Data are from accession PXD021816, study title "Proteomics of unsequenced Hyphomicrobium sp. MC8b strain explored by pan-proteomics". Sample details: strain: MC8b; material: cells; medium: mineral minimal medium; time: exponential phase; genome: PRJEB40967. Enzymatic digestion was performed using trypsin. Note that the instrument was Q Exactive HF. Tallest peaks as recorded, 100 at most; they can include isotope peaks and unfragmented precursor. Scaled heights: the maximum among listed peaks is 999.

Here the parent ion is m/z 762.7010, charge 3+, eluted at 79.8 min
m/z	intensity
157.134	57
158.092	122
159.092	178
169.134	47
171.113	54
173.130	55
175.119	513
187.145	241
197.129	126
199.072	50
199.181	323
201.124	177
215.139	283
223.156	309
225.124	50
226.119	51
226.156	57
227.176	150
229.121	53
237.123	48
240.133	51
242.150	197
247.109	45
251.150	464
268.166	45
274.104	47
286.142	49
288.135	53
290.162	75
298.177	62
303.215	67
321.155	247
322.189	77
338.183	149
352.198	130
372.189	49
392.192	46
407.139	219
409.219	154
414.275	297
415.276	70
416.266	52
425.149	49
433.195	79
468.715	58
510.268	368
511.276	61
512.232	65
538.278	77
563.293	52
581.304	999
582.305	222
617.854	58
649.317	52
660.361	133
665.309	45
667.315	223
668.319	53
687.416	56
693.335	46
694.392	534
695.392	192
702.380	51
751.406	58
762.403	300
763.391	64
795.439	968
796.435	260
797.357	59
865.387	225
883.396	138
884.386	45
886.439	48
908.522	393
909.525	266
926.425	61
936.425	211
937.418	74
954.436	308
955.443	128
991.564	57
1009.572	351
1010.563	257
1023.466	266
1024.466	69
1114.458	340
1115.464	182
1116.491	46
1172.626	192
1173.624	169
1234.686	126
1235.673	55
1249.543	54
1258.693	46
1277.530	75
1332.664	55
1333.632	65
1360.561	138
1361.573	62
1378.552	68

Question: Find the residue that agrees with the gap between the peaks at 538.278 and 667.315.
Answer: A difference of 129.037 is observed; it matches glutamate (E), residue mass 129.043.

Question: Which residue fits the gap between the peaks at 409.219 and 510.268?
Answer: Difference 101.049, in line with threonine (T) (residue mass 101.048).

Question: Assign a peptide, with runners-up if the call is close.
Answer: HLTWEESAC(cam)YTLTLATAYR
Probability: 99%

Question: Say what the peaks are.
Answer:
ion	m/z
y1	175.119
y2	338.183
y3	409.219
y4	510.268
y5	581.304
y6	694.392
y7	795.439
y8	908.522
y9	1009.572
y10	1172.626
y11	1332.664
b2	251.150
b3	352.198
b4	538.278
b5	667.315
b7	883.396
b8	954.436
b9	1114.458
b10	1277.530
y1-NH3	158.092
y2-NH3	321.155
y3-NH3	392.192
y5-H2O	563.293
y9-H2O	991.564
b5-H2O	649.317
b7-H2O	865.387
b7-H2O++	433.195
b8-H2O	936.425
b8-H2O++	468.715
b11-H2O	1360.561
a2	223.156
int. LT-CO	187.145
int. LT-H2O	197.129
int. LT	215.139
int. TW	288.135
int. C(cam)YT-H2O	407.139
int. C(cam)YT	425.149
imm. W	159.092
y4 M+1	511.276
y5 M+1	582.305
b5 M+1	668.319
y6 M+1	695.392
y7 M+1	796.435
y8 M+1	909.525
b8 M+1	955.443
b9 M+1	1115.464
y10 M+1	1173.624
b11-H2O M+1	1361.573

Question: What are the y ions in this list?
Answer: y1, y2, y3, y4, y5, y6, y7, y8, y9, y10 and y11.

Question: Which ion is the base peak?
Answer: For m/z 581.304, the assignment is y5: the last 5 residues (ATAYR), charge 1+.